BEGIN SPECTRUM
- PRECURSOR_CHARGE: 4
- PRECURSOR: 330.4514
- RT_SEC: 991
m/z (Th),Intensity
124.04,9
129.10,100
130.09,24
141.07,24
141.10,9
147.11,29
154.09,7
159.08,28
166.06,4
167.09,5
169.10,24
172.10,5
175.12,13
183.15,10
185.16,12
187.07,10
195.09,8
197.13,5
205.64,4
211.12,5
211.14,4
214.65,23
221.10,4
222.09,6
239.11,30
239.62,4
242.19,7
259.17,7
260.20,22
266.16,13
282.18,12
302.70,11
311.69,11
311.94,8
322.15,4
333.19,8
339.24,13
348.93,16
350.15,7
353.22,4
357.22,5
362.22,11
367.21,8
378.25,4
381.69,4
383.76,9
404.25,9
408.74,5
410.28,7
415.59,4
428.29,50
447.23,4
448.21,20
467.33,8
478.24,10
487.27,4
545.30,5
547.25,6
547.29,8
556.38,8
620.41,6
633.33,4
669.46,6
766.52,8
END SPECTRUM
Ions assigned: y1-H2O 129.10; y1-NH3 130.09; y1 147.11; a2 159.08; b2 187.07; y4^2 214.65; y2-H2O 242.19; y2 260.20; int(PAL) 282.18; int(KPL) 339.24; int(THK) 367.21; y10^3 378.25; y7^2 383.76; y4-H2O 410.28; y4 428.29; int(KPLK) 467.33; y5 556.38; int(PLKPAL) 620.41; y6 669.46; y7 766.52
Potential peptides:
1. GETHKPLKPALK	very high
Modified residues: none
Molecular formula: C60H103N17O16
Theoretical neutral mass: 1317.7769 Da
Mass error: -0.3 ppm
Explained intensity: 50%
Protein: Chloride channel protein 2 (CLCN2, P51788)
Location: 689-700

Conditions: The sample analysed here came from Homo sapiens. Sample conditions: clinical group: histologically normal; time: fetal; material: gut; extract: basic reversed-phase peptide fractionation; method: basic reversed-phase fractionation, LTQ Orbitrap Elite; fraction: 16. The peptides come from proteins digested with trypsin. Precursor fragmentation: HCD.